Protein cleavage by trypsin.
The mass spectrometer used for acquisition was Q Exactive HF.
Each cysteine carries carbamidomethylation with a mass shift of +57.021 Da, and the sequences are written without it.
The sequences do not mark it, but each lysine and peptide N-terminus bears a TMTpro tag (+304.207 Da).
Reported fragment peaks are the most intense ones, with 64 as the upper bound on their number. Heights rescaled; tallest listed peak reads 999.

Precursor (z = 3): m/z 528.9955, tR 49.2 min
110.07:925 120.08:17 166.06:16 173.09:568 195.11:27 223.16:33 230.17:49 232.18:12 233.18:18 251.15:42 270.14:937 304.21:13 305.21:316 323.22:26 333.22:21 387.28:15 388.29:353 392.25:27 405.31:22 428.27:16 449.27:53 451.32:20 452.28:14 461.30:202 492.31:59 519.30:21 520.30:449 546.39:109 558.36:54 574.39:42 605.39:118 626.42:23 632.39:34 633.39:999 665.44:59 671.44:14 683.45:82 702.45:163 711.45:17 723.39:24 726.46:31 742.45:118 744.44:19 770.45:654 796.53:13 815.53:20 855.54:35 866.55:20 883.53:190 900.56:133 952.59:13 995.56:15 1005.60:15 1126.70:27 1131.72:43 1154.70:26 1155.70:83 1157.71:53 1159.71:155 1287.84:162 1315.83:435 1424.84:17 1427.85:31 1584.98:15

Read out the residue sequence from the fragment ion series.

From precursor m/z 528.9955 and charge 3+, the neutral mass comes to 1583.965 Da.

Reading the y ions from the C-terminus, with water plus a proton (19.018) as the start:
y2 173.09: +154.07 = a gap consistent with G + P
y3 270.14: +97.05 = P
y4 702.45: +432.31 = K(+304.21)
y5 815.53: +113.08 = L/I
y6 952.59: +137.06 = H
How far from the last y ion to MH+? 632.38 = an unresolved gap

b-ion ladder, read starting at the N-terminus, from a single proton (1.007):
b1 392.25: +391.24 = S with the terminal +304.21
b2 449.27: +57.02 = G
b3 520.30: +71.03 = A
b4 633.39: +113.09 = L/I
b5 770.45: +137.06 = H
b6 883.53: +113.08 = L/I
b7 1315.83: +432.30 = K(+304.21)
Beyond the last b ion, up to the whole peptide (MH+, less water): 251.13 = an unresolved gap

Result: SGALHLKP(154.07 Da), incomplete where a mass is shown. I and L are not distinguished.

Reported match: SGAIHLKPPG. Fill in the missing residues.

- PG: calculated 154.074, observed 154.07
Peptide mass: 1583.964 Da (calculated).

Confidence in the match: 99%
Fragment annotation: 110.07 is imm(H); 173.09 is y(2); 195.11 is internal PP; 223.16 is internal IH-CO; 251.15 is internal IH; 270.14 is y(3); 305.21 is intact tag; 392.25 is b(1); 449.27 is b(2); 492.31 is a(3); 520.30 is b(3); 546.39 is internal LK; 605.39 is a(4); 633.39 is b(4); 683.45 is internal HLK; 702.45 is y(4); 742.45 is a(5); 770.45 is b(5); 796.53 is internal IHLK; 815.53 is y(5); 855.54 is a(6); 883.53 is b(6); 952.59 is y(6); 1287.84 is a(7); 1315.83 is b(7); 1584.98 is precursor